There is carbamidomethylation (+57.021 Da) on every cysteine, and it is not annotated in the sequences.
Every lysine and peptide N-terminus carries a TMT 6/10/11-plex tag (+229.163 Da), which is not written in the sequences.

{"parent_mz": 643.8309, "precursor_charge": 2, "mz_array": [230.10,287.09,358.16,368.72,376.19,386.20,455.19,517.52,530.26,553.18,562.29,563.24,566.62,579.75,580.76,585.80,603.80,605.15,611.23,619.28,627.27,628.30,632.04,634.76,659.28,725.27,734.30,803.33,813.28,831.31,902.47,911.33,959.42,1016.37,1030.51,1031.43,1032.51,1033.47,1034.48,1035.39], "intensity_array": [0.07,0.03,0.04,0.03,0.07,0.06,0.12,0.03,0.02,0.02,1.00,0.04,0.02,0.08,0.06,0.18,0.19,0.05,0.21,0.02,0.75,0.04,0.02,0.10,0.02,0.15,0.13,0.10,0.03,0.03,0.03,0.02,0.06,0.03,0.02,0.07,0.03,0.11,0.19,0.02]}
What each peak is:
376.19	y1
562.29	y2
734.30	y4
287.09	b1
386.20	b2
553.18	b3
725.27	b5
911.33	b6
659.28	y3-H2O
803.33	y5-H3PO4
902.47	y6-H3PO4
455.19	b3-H3PO4
627.27	b5-H3PO4
813.28	b6-H3PO4
634.76	p-H2O^2
563.24	y2 isotope
628.30	b5-H3PO4 isotope
Match: GVS[+79.9663]GDWK
Estimated confidence: almost certain
Runners-up: none found
Molecular formula: C49[13C]8H90N11[15N]2O18P | Matched intensity: 64% | Measured neutral mass: 1285.647 Da | Residues whose order the peaks leave open: G4-D5

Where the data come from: Species of origin: Homo sapiens. Lysates reduced, alkylated, methanol/chloroform precipitated, LysC/trypsin digested, TMT10plex labelled, pooled; Fe-NTA phosphopeptide enrichment; nanoLC C18 Orbitrap, SPS-MS3 (HCD) and a second HCD-MS2 ion-trap analysis. Sample conditions: material: liver biopsy; clinical group: chronic hepatitis C virus infection; treatment: before and after direct-acting antiviral therapy mixed in TMT plex. Run on Orbitrap Fusion. Fragment tolerance: 0.5 m/z.